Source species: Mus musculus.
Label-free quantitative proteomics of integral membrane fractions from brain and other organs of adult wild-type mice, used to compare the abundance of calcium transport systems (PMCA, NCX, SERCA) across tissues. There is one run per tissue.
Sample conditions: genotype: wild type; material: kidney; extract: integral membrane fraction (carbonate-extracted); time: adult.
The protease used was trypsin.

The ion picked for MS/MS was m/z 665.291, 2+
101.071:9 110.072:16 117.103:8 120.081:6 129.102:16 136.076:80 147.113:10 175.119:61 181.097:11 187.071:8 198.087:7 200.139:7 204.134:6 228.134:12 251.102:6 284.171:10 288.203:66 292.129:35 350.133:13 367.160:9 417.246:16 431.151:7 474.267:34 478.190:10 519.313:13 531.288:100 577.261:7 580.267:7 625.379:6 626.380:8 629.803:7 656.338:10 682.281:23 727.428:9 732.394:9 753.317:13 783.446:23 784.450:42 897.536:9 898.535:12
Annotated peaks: 175.12 = y1 +R, 288.20 = y2 +L, 417.25 = y3 +E, 474.27 = y4 +G, 531.29 = y5 +G, 682.28 = y6 +C[Trioxidation], 753.32 = y7 +A, 187.07 = b2 +AD, 350.13 = b3 +Y, 478.19 = b4 +Q, 577.26 = b5 +V, 200.14 = internal-QV-CO, 228.13 = internal-QV, 292.13 = internal-YQ, 101.07 = imm(Q), 136.08 = imm(Y)
Peptide matches:
1) ADYQVAC[Trioxidation]GGELR	90%
PTMs: trioxidation on C7 | Elemental formula: C53H84N16O22S | Calculated mass: 1328.5667 Da | Bond coverage: 10 of 11 | Protein: Cubilin (Cubn, Q9JLB4) | Protein's organism: Mus musculus